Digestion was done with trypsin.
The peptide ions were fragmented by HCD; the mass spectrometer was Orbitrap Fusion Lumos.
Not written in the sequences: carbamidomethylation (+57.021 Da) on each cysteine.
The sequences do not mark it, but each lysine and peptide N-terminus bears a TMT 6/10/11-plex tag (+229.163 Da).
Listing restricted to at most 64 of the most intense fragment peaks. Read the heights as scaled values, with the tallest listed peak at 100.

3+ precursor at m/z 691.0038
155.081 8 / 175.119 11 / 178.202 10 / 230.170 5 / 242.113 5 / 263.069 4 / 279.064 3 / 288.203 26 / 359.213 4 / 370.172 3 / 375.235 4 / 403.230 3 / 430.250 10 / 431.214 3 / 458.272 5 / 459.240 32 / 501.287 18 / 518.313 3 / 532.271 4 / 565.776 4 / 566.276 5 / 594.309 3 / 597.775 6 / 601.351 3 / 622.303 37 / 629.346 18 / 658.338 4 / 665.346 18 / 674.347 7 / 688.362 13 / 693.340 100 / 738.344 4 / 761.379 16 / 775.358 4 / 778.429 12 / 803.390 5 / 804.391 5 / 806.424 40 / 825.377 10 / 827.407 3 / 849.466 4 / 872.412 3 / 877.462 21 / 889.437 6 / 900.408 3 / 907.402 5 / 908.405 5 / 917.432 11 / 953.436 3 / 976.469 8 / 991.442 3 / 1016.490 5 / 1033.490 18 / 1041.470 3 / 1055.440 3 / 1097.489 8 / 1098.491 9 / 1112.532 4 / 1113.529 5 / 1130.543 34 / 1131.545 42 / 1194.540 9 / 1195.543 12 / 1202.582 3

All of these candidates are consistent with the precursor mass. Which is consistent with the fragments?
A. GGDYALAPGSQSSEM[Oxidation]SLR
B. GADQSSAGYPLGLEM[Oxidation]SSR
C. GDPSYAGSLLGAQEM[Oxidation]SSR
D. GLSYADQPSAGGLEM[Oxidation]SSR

Answer A: GGDYALAPGSQSSEM[Oxidation]SLR. The b and y ions that match come to 14 for A, 2 for B, 1 for C and 2 for D.

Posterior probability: 0.99
Ion assignments: 175.12 is y1+ | 288.20 is y2+ | 375.24 is y3+ | 738.34 is y6+ | 825.38 is y7+ | 953.44 is y8+ | 1097.49 is y10+ | 1194.54 is y11+ | 597.78 is y11++ | 459.24 is b3+ | 622.30 is b4+ | 693.34 is b5+ | 806.42 is b6+ | 877.46 is b7+ | 458.27 is y4-CH4SO+ | 674.35 is y6-CH4SO+ | 761.38 is y7-CH4SO+ | 889.44 is y8-CH4SO+ | 976.47 is y9-CH4SO+ | 1033.49 is y10-CH4SO+ | 1130.54 is y11-CH4SO+ | 565.78 is y11-CH4SO++ | 594.31 is a4+ | 665.35 is a5+ | 778.43 is a6+ | 849.47 is a7+ | 155.08 is PG internal | 242.11 is PGS internal | 370.17 is PGSQ internal | 230.17 is cleaved tag | 566.28 is y11-CH4SO++ M+1 | 1098.49 is y10+ M+1 | 1131.55 is y11-CH4SO+ M+1 | 1195.54 is y11+ M+1